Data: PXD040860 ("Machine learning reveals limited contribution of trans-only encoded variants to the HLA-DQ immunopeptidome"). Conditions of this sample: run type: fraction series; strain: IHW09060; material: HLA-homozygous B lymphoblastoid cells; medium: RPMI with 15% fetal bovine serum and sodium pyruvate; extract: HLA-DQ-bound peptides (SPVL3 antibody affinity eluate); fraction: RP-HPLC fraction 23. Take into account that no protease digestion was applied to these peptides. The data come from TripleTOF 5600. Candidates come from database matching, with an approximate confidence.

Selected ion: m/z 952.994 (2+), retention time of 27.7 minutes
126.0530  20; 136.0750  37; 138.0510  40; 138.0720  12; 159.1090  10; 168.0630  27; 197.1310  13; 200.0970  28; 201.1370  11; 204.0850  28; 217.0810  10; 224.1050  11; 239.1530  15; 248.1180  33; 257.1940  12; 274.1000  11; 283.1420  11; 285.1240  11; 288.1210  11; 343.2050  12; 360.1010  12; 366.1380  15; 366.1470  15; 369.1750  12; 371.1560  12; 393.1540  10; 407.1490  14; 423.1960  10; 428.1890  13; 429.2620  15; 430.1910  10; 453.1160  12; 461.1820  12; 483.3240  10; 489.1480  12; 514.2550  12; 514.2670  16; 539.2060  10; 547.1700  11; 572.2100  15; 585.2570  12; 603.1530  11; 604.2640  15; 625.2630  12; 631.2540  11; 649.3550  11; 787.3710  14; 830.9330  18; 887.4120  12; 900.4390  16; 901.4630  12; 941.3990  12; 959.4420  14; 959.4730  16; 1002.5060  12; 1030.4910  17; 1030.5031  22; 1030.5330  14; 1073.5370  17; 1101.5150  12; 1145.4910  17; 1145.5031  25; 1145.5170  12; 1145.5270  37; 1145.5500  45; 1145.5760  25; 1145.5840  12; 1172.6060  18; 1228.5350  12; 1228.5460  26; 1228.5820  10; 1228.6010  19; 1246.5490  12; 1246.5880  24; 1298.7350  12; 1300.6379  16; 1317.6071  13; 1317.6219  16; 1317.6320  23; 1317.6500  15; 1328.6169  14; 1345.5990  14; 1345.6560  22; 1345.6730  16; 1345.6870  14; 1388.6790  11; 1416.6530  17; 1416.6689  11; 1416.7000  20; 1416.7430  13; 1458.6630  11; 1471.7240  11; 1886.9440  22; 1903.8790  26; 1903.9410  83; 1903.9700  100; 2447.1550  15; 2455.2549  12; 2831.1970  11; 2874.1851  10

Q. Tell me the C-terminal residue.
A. Glutamine [Q].

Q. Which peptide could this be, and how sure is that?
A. EDLRSWTAADTVAQITQ
Probability correct: 0.99

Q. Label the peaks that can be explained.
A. 217.0810 = a2 | 248.1180 = y2 | 343.2050 = y3-H2O | 514.2670 = b4 | 787.3710 = b6 | 830.9330 = y15^2 | 959.4730 = b8 | 1002.5060 = a9 | 1030.4910 = b9 | 1101.5150 = y11-NH3 | 1145.5270 = b10 | 1228.5460 = b11-H2O | 1246.5880 = b11 | 1317.6500 = a12 | 1328.6169 = b12-NH3 | 1345.6560 = b12 | 1388.6790 = a13 | 1416.6689 = b13

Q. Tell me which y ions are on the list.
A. y2 and y15.

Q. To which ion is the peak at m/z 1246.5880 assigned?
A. m/z 1246.5880 is assigned as b11, that is, the first 11 residues (EDLRSWTAADT), charge 1+.

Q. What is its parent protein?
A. HLA class I histocompatibility antigen, alpha chain F (HLA-F, P30511), residues 149 to 165.

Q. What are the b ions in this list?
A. b4, b6, b8, b9, b10, b11, b12 and b13.